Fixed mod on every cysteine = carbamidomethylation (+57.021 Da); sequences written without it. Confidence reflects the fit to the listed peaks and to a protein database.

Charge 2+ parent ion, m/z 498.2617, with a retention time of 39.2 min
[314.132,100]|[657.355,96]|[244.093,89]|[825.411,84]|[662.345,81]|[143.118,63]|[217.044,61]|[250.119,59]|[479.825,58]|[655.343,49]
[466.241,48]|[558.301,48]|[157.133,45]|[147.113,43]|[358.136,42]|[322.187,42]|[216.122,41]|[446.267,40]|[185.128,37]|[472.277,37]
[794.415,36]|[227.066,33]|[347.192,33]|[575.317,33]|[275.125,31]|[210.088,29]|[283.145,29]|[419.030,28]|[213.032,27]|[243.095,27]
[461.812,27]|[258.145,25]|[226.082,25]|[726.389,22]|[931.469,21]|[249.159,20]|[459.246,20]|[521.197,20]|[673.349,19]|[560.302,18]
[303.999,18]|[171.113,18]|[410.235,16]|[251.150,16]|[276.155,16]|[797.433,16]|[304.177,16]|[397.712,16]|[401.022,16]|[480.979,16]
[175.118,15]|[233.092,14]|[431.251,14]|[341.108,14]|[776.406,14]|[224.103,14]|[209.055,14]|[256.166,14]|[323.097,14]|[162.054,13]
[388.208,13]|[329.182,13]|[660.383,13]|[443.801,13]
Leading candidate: GIYSEASLR (prob. 99%)
Mods: none
Monoisotopic mass: 994.5084 Da
Precursor mass error: +0.5 ppm
Intensity explained: 16%
Bond coverage: 5 of 8
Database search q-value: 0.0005
Observed mass: 994.509 Da
Fragment assignments: 825.41 [y7] | 662.35 [y6] | 143.12 [a2] | 446.27 [y4] | 575.32 [y5] | 171.11 [b2] | 175.12 [y1]

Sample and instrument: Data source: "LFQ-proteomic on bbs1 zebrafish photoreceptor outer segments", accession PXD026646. Sample source (organism): Danio rerio. Experimental condition: material: photoreceptor outer segments (retina); genotype: bbs1 knockout; time: adult, 5 months; extract: sucrose gradient enriched outer segments. The proteins were cleaved with trypsin. The measurements used Q Exactive HF as the mass spectrometer and HCD for fragmentation.